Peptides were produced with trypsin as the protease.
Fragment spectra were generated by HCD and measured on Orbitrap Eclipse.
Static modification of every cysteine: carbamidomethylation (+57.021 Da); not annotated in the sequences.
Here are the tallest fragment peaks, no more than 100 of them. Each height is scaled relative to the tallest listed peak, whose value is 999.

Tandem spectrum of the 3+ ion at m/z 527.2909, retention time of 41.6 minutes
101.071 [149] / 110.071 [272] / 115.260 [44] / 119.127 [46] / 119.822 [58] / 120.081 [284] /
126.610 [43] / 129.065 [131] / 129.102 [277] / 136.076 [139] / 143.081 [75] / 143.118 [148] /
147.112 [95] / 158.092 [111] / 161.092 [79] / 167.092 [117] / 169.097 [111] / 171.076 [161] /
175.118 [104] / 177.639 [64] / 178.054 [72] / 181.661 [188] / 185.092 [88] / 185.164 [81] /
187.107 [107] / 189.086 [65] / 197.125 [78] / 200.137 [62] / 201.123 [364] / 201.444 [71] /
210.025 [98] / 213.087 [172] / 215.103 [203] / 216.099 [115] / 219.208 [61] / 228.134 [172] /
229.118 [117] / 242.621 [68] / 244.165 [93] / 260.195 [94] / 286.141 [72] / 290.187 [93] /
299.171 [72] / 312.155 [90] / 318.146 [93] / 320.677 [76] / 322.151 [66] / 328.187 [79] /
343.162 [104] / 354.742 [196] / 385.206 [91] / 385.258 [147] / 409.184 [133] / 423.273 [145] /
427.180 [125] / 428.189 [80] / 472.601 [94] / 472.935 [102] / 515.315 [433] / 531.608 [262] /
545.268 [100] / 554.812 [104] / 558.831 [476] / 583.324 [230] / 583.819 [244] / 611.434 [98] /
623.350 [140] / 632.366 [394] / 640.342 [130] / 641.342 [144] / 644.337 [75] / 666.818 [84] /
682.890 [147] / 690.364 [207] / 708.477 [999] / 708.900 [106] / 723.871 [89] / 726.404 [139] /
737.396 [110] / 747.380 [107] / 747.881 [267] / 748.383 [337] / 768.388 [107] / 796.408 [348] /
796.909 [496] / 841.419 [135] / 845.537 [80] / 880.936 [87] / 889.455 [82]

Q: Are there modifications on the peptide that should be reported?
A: No, there is none to report.

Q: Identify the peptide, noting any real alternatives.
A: GASTFSPSHPLLPLR (prob. 99%)

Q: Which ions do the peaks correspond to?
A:
y1 175.118
y3 385.258
y6 708.477
y6^2 354.742
y7 845.537
y7^2 423.273
y9^2 515.315
y10^2 558.831
y11^2 632.366
y12^2 682.890
y13^2 726.404
b2 129.065
b3 216.099
y1-NH3 158.092
a2 101.071
int PSH 322.151
int SPSH 409.184
imm H 110.071
imm F 120.081

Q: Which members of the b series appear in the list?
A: b2 and b3.